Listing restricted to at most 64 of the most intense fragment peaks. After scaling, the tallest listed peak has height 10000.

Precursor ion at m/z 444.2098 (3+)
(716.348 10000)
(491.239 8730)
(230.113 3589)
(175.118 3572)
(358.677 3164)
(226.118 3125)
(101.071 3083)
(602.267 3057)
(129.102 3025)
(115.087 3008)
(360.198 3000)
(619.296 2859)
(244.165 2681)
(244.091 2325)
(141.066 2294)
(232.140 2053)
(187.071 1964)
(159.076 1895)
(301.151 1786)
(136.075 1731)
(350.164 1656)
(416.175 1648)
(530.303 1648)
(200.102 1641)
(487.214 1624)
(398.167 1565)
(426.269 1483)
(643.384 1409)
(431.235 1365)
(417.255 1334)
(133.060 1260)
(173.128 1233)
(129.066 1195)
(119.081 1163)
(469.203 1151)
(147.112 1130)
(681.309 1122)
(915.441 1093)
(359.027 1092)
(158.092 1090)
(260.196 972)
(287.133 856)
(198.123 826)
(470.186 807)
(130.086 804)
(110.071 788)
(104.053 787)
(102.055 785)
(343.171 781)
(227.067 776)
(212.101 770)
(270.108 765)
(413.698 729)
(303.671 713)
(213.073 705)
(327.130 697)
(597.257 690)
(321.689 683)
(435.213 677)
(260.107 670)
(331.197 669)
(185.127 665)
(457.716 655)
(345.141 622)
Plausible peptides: {"ADTQAQPQMQGR": 0.99}
PTMs: none; Formula: C52H87N19O20S; Precursor mass error: -1.5 ppm; Cleavages seen: 9 of 11; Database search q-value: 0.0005; From protein: Protein bassoon (Bsn, O88737); Species: Mus musculus; Precursor neutral mass: 1329.608 Da
Fragment ions: {"y6": 716.348, "y4": 491.239, "int(TQ)": 230.113, "y1": 175.118, "y6 2+": 358.677, "int(QP)": 226.118, "immonium Q": 101.071, "y5-NH3": 602.267, "y3": 360.198, "y5": 619.296, "y2": 232.140, "b2": 187.071, "a2": 159.076, "int(TQA)": 301.151, "y6-NH3 2+": 350.164, "b4": 416.175, "int(QA)": 200.102, "b5": 487.214, "b4-H2O": 398.167, "b5-H2O": 469.203, "y8": 915.441, "y1-NH3": 158.092, "int(QP-CO)": 198.123, "b5-NH3": 470.186, "immonium M": 104.053, "y3-NH3": 343.171, "int(TQ-H2O)": 212.101, "b3-H2O": 270.108, "int(DTQ-H2O)": 327.130, "b6-H2O": 597.257, "int(QM)": 260.107, "int(DTQ)": 345.141}

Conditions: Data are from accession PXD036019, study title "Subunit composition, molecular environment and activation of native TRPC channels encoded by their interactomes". Species listed for the study: Mus musculus and Rattus norvegicus. The sample: material: brain plasma membrane-enriched fraction; genotype: TRPC1 knockout; treatment: affinity purification with anti-TRPC1 antibodies (1A+1B); extract: solubilised in ComplexioLyte CL-91. Enzymatic digestion was performed using trypsin.